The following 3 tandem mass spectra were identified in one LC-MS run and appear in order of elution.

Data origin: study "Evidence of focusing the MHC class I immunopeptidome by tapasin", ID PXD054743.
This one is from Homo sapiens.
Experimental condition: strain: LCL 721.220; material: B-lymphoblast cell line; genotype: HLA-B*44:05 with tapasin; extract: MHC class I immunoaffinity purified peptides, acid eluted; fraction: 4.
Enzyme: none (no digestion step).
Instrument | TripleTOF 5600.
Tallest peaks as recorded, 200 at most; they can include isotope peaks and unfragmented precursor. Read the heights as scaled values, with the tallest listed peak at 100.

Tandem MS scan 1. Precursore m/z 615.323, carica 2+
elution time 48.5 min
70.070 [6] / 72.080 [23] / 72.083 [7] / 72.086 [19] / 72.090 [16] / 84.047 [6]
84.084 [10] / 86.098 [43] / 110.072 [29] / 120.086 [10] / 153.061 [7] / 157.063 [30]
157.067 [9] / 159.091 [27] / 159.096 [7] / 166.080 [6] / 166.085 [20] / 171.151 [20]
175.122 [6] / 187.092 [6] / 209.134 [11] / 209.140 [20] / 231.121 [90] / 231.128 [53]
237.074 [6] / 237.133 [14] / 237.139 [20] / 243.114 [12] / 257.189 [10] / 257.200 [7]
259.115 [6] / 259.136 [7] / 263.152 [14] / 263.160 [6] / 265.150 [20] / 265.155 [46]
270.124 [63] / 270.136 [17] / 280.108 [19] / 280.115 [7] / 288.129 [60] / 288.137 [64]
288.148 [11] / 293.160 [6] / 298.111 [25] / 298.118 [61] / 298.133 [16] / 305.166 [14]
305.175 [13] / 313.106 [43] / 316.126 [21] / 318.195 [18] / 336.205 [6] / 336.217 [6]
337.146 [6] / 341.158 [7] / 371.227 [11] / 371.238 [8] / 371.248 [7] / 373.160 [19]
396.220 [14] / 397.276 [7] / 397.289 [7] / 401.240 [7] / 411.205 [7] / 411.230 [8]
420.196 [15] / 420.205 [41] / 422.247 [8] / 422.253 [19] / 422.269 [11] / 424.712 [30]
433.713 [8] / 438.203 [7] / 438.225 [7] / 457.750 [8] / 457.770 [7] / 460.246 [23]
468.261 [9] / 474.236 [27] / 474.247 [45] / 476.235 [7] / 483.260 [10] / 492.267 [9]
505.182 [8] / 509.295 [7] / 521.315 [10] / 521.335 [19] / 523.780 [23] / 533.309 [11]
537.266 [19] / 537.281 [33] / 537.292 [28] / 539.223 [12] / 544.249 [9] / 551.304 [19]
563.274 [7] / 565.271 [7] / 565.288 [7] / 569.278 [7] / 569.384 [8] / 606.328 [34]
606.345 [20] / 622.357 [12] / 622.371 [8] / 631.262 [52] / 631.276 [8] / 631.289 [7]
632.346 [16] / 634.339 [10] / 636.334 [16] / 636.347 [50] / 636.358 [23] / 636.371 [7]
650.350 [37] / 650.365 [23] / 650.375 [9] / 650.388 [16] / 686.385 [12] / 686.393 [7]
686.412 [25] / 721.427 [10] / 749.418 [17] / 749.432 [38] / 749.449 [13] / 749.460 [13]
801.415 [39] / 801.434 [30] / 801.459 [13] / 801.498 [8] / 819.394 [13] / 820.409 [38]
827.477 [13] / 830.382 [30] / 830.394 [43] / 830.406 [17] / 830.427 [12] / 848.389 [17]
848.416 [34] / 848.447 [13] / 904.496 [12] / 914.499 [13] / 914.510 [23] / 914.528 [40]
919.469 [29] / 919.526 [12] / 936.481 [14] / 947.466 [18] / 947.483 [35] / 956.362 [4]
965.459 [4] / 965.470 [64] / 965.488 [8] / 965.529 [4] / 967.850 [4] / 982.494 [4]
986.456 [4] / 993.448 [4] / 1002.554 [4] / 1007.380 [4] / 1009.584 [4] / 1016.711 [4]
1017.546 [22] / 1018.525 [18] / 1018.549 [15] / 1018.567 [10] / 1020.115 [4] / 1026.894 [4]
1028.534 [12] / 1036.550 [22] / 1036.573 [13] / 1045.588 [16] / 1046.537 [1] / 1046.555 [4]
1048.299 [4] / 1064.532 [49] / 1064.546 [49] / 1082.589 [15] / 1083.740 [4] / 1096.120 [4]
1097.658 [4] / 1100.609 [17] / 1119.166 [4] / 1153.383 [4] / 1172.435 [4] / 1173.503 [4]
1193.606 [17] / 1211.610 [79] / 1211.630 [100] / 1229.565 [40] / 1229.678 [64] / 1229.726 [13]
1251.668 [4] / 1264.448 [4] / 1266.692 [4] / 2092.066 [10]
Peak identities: imm(V) 72.080 | imm(L/I) 86.098 | imm(H) 110.072 | imm(W) 159.091 | y1 166.085 | y2 265.155 | a2 288.137 | b2-H2O 298.118 | b2 316.126 | b3-H2O 411.205 | internal GKHV 422.247 | b7-H2O++ 424.712 | b7++ 433.713 | y8++ 457.750 | b8-H2O++ 474.236 | b9-H2O++ 523.780 | y6 686.385 | y7 801.434 | b7-H2O 848.416 | y8 914.510 | b8-H2O 947.466 | b8 965.470 | a9 1036.550 | b9-H2O 1046.537 | b9 1064.546 | y9-H2O 1082.589 | y9 1100.609
Putative peptide: EWLDGKHVVF
Est. probability: 99%
Formula: C59H84N14O15
Intensity explained: 21%

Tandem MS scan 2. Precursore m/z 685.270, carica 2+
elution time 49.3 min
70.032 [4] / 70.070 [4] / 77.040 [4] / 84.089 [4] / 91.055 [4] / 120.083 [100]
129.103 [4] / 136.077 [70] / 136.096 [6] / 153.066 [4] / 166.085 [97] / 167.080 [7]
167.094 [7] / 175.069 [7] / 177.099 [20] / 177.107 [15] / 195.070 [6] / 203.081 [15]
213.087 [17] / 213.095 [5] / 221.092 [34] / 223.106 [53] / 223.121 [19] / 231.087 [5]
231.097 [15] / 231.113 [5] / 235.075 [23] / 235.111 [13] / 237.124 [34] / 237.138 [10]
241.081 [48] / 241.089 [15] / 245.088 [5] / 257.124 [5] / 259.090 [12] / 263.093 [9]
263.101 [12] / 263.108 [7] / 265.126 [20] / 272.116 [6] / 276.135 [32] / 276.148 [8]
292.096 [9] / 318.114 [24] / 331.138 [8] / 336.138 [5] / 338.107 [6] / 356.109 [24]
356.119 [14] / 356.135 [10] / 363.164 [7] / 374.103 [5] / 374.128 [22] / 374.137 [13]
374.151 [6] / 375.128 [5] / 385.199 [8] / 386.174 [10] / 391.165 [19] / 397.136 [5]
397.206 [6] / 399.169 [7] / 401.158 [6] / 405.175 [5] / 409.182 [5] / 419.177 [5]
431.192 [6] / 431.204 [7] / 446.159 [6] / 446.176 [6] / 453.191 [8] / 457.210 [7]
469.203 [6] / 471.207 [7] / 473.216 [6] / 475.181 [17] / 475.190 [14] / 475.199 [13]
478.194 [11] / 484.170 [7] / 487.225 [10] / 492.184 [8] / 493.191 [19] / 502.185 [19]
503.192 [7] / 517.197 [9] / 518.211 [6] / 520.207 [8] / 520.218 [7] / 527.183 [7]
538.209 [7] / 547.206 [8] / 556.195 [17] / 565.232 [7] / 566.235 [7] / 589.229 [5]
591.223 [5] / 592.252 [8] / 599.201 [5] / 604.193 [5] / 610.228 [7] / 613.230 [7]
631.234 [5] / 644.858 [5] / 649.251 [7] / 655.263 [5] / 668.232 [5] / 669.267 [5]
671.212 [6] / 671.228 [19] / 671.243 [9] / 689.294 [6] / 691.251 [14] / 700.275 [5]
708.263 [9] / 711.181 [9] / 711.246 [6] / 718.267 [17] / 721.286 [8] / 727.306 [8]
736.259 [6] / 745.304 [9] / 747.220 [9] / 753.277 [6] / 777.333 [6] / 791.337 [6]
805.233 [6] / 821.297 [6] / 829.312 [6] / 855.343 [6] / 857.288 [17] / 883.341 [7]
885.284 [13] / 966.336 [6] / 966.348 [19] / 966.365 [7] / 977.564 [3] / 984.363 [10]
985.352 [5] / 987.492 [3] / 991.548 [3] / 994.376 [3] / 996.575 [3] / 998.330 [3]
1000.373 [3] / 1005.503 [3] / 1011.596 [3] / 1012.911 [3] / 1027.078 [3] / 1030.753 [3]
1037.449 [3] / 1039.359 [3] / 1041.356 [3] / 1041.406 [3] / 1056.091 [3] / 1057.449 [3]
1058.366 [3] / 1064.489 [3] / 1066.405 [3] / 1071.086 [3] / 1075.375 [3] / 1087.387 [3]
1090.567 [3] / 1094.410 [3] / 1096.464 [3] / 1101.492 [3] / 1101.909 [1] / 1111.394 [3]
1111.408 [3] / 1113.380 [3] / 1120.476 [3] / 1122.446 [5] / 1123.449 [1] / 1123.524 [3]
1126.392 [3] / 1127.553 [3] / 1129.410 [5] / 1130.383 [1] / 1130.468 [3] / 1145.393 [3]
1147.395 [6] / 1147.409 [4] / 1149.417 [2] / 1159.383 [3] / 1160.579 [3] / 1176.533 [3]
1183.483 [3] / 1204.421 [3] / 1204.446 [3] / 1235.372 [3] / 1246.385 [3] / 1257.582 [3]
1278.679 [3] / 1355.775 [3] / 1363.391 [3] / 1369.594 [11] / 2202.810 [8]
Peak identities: imm(F) 120.083 | imm(Y) 136.077 | y1 166.085 | y2 223.106 | a2 231.097 | b2-H2O 241.081 | b2 259.090 | b3-H2O 356.109 | internal FQS 363.164 | y3 386.174 | y4-H2O 469.203 | internal DFQS 478.194 | y4 487.225 | internal EDFQ 520.207 | b5-H2O 631.234 | b5 649.251 | b6-H2O 718.267 | y6 721.286 | b8-H2O 966.348 | b8 984.363 | y9-NH3 1094.410 | b9-H2O 1129.410 | b9-NH3 1130.383 | b9 1147.409 | b10 1204.446
Putative peptide: EEDFQSM(+15.99)TYGF
Est. probability: 95%
Formula: C60H80N12O23S
Intensity explained: 30%

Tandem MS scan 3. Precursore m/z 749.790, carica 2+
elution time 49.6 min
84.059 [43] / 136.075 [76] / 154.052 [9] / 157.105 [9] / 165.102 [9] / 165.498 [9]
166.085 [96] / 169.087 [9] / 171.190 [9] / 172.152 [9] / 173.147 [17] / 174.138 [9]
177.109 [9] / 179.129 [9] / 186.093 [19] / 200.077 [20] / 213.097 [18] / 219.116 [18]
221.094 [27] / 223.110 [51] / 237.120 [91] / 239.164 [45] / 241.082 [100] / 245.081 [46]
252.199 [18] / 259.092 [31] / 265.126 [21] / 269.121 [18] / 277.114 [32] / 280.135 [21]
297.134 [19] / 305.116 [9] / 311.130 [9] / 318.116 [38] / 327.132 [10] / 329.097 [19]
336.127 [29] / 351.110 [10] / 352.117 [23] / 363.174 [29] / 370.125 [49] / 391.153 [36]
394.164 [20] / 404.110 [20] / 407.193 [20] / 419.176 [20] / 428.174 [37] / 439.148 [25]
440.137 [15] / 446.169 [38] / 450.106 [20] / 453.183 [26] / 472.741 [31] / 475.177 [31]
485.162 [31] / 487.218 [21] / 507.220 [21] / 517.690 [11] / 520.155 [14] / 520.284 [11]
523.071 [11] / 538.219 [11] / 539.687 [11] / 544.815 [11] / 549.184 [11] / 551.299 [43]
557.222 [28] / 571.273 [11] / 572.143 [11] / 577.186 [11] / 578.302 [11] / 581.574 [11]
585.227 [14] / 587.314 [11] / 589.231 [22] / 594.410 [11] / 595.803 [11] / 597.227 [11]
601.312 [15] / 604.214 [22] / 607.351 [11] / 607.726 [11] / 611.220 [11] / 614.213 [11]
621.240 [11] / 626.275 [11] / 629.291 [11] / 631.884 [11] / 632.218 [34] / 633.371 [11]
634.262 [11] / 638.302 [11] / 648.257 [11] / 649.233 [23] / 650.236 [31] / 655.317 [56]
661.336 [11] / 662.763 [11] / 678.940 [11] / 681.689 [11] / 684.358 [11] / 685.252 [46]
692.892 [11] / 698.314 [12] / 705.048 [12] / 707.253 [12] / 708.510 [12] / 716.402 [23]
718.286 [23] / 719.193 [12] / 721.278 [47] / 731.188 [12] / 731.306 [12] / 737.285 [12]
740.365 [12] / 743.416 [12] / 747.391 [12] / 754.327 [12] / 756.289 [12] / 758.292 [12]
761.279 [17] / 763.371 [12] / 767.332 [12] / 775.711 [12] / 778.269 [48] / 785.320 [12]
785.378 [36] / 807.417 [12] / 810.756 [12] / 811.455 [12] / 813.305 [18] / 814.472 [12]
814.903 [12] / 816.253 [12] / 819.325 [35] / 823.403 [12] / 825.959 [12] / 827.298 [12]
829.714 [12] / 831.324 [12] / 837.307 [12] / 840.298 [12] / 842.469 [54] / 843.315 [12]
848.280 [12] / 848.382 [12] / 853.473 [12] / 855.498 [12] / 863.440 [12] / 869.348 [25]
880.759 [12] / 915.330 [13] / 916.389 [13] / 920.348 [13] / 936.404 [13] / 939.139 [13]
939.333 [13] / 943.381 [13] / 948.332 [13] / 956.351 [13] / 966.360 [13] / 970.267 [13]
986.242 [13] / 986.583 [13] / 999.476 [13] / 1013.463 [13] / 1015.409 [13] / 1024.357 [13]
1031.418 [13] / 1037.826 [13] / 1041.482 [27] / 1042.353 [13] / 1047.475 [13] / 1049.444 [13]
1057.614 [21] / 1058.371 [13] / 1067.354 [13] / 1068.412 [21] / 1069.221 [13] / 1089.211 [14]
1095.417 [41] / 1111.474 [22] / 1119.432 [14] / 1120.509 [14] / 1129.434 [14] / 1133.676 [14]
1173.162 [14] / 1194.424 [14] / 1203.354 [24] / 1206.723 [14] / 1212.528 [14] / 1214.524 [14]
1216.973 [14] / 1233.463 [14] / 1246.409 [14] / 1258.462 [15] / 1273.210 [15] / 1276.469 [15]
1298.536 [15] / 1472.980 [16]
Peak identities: imm(Y) 136.075 | y1 166.085 | y2 223.110 | b2-H2O 241.082 | b2 259.092 | b3-H2O 370.125 | y4 487.218 | b5-H2O 632.218 | y5 634.262 | b5 650.236 | y6 721.278 | y7-H2O 831.324 | b7-NH3 848.280 | b10-H2O 1258.462 | b10 1276.469
Putative peptide: EEEDFQSM(+15.99)TYGF
Est. probability: 99%
Formula: C65H87N13O26S
Intensity explained: 16%